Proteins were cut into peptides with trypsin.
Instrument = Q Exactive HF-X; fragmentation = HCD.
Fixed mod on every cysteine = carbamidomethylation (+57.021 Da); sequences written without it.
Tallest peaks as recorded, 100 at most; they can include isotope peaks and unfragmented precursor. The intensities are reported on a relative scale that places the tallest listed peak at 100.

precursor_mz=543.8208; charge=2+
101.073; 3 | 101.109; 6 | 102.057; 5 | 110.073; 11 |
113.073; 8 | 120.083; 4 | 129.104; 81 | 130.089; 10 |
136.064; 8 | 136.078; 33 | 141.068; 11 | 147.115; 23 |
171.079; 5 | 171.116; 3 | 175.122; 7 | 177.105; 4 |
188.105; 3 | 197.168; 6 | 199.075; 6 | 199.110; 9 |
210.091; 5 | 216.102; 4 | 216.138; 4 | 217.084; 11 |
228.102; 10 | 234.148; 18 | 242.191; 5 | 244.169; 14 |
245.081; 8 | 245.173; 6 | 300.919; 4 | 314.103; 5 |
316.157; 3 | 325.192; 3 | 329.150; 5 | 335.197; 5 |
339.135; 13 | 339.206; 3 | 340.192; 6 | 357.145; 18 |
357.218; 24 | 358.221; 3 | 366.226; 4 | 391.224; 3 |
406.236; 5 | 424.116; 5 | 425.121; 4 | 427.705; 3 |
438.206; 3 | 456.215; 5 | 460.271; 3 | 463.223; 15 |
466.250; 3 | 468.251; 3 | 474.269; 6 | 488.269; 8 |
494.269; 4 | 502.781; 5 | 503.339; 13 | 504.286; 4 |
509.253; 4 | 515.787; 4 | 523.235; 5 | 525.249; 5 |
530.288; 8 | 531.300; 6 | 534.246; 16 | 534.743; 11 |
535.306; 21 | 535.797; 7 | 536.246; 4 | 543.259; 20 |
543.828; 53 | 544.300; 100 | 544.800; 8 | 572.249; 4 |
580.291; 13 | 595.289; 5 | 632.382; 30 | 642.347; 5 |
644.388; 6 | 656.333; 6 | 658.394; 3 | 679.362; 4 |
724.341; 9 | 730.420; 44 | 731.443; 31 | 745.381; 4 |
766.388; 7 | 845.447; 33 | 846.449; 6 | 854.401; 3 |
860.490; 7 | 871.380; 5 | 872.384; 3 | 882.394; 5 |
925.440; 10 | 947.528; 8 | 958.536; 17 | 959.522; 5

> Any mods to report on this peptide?
Modifications to report: none.

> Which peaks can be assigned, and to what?
| m/z | ion |
|---|---|
| 147.115 | y1 |
| 234.148 | y2 |
| 335.197 | y3 |
| 406.236 | y4 |
| 730.420 | y7 |
| 845.447 | y8 |
| 958.536 | y9 |
| 242.191 | b2 |
| 357.218 | b3 |
| 129.104 | y1-H2O |
| 130.089 | y1-NH3 |
| 216.138 | y2-H2O |
| 339.206 | b3-H2O |
| 340.192 | b3-NH3 |
| 101.109 | a1 |
| 535.306 | precursor-NH3++ |
| 325.192 | int. PVQ |
| 101.073 | immonium Q |
| 358.221 | b3 iso1 |
| 846.449 | y8 iso1 |

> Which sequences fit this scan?
KLDPVQATSK (prob. 0.99)

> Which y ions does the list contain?
y1, y2, y3, y4, y7, y8 and y9.

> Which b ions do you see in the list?
b2 and b3.

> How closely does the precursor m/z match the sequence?
A theoretical m/z of 543.8113 puts the error at +17.4 ppm.

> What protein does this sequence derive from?
Amino acid ABC transporter permease (CKN69_10925, A0A2R8A0Q1, Carnobacterium divergens), residues 211 to 220 (other genes whose proteins hold it: 1).